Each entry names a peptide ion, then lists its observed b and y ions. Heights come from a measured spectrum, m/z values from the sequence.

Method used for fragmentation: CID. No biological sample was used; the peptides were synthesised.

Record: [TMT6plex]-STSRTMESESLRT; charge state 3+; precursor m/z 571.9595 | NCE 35
  mz:331.195 ab:27 (b4 2+)
  mz:418.250 ab:9 (b2)
  mz:476.283 ab:45 (y4)
  mz:505.282 ab:18 (b3)
  mz:511.761 ab:100 (b7 2+)
  mz:527.248 ab:27 (y9 2+)
  mz:555.277 ab:64 (b8 2+)
  mz:605.325 ab:27 (y5)
  mz:619.798 ab:73 (b9 2+)
  mz:648.814 ab:18 (y11 2+)
  mz:663.314 ab:100 (b10 2+)
  mz:692.357 ab:82 (y6)
  mz:719.856 ab:45 (b11 2+)
  mz:821.400 ab:27 (y7)
  mz:952.440 ab:9 (y8)
  mz:1053.488 ab:18 (y9)

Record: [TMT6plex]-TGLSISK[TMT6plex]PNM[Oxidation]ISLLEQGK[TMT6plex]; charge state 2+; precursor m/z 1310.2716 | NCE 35
  mz:561.356 ab:20 (y3)
  mz:1003.599 ab:20 (y7)
  mz:1145.729 ab:100 (b7)
  mz:1474.814 ab:60 (y11)
  mz:1616.945 ab:20 (b11)
  mz:1919.104 ab:20 (y13)

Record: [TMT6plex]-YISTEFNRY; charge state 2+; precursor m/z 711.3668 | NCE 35
  mz:338.182 ab:3 (y2)
  mz:393.234 ab:54 (b1)
  mz:452.225 ab:3 (y3)
  mz:506.318 ab:40 (b2)
  mz:593.350 ab:17 (b3)
  mz:599.294 ab:75 (y4)
  mz:620.830 ab:64 (b8 2+)
  mz:694.397 ab:33 (b4)
  mz:728.336 ab:8 (y5)
  mz:823.440 ab:100 (b5)
  mz:829.384 ab:12 (y6)
  mz:916.416 ab:59 (y7)
  mz:970.508 ab:29 (b6)
  mz:1029.500 ab:65 (y8)
  mz:1084.551 ab:20 (b7)

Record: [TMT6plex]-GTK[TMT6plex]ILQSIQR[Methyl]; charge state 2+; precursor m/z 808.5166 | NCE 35
  mz:287.192 ab:2 (b1)
  mz:317.193 ab:3 (y2)
  mz:388.239 ab:3 (b2)
  mz:430.277 ab:3 (y3)
  mz:486.336 ab:12 (b5 2+)
  mz:517.309 ab:13 (y4)
  mz:550.366 ab:34 (b6 2+)
  mz:593.882 ab:75 (b7 2+)
  mz:614.901 ab:7 (y8 2+)
  mz:645.368 ab:12 (y5)
  mz:650.424 ab:61 (b8 2+)
  mz:665.424 ab:15 (y9 2+)
  mz:714.453 ab:100 (b9 2+)
  mz:745.497 ab:35 (b3)
  mz:758.452 ab:26 (y6)
  mz:858.581 ab:28 (b4)
  mz:871.536 ab:17 (y7)
  mz:971.665 ab:28 (b5)
  mz:1099.724 ab:28 (b6)
  mz:1186.756 ab:17 (b7)
  mz:1228.794 ab:7 (y8)
  mz:1299.840 ab:19 (b8)
  mz:1329.842 ab:5 (y9)
  mz:1427.899 ab:34 (b9)

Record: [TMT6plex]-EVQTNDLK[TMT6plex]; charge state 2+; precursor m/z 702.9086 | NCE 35
  mz:359.213 ab:26 (b1)
  mz:376.276 ab:21 (y1)
  mz:458.281 ab:18 (b2)
  mz:474.272 ab:8 (y6 2+)
  mz:489.360 ab:90 (y2)
  mz:586.340 ab:34 (b3)
  mz:604.387 ab:9 (y3)
  mz:687.387 ab:23 (b4)
  mz:718.430 ab:5 (y4)
  mz:801.430 ab:9 (b5)
  mz:819.477 ab:25 (y5)
  mz:916.457 ab:100 (b6)
  mz:947.536 ab:12 (y6)
  mz:1029.541 ab:20 (b7)
  mz:1046.604 ab:27 (y7)